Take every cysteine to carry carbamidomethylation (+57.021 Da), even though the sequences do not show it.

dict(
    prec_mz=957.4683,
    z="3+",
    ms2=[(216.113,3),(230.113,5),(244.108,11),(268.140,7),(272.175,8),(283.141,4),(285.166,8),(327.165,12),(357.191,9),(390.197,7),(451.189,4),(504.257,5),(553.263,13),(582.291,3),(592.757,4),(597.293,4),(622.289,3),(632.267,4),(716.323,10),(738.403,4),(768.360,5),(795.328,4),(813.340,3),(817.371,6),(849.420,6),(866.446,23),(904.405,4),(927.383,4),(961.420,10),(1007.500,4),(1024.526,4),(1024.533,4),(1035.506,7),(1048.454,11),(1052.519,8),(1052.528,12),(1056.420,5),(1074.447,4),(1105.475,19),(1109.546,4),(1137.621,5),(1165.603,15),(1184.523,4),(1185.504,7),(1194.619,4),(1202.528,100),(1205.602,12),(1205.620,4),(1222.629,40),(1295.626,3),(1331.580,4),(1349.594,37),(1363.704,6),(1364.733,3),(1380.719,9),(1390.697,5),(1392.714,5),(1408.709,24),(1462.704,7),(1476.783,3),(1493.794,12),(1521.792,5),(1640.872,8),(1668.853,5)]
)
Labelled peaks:
  390.20 y3
  553.26 y4
  716.32 y5
  817.37 y6
  904.41 y7
  961.42 y8
  1048.45 y9
  1105.48 y10
  1202.53 y11
  1349.59 y12
  285.17 b2
  866.45 b8
  1052.53 b9
  1165.60 b10
  1222.63 b11
  1408.71 b12
  1521.79 b13
  1668.85 b14
  1184.52 y11-H2O
  1185.50 y11-NH3
  592.76 y11-H2O++
  1331.58 y12-H2O
  268.14 b2-NH3
  849.42 b8-NH3
  1035.51 b9-NH3
  1205.60 b11-NH3
  1390.70 b12-H2O
  1024.53 a9
  1380.72 a12
  1493.79 a13
  1640.87 a14
  216.11 internal GW-CO
  244.11 internal GW
  283.14 internal PGQ
  357.19 internal WIG
  504.26 internal GWIF
  582.29 internal PGQGLE
ID: QRPGQGLEWIGWIFPGSGSTYYNEK (99%)
Elemental formula: C133H188N34O38 | Error: +0.2 ppm | Backbone bonds with an ion: 16 of 24 | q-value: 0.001 | Order not shown by the fragments: Q1-R2, P3-E8, N23-K25

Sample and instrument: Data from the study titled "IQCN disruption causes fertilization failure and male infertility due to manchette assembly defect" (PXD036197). Source organism: Mus musculus. Recorded for this sample: strain: C57BL/6J; material: testis; time: 8 weeks of age; extract: calmodulin immunoprecipitation eluate. Protein digestion was performed with trypsin. Analysis was carried out on Q Exactive HF. Fragments with a clear isotope pattern were recalculated as singly charged ions.